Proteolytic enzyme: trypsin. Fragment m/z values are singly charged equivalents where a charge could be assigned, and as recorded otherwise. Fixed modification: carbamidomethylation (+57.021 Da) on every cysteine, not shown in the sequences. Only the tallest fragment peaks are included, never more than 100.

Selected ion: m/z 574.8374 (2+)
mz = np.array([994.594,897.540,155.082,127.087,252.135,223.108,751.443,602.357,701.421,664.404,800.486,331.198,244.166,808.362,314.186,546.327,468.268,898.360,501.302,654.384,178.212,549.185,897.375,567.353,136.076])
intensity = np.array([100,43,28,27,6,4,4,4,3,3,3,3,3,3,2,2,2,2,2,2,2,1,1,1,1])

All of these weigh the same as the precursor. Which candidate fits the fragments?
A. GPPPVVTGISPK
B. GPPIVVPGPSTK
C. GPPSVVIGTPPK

Choose A, GPPPVVTGISPK. b and y ion matches: 11 for A, 5 for B and 6 for C.

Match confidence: 99%
Ion assignments:
127.087 → a(2)
155.082 → b(2)
244.166 → y(2)
252.135 → b(3)
331.198 → y(3)
501.302 → y(5)
546.327 → y(11)^2
567.353 → internal PVVTGI
602.357 → y(6)
701.421 → y(7)
800.486 → y(8)
897.540 → y(9)
994.594 → y(10)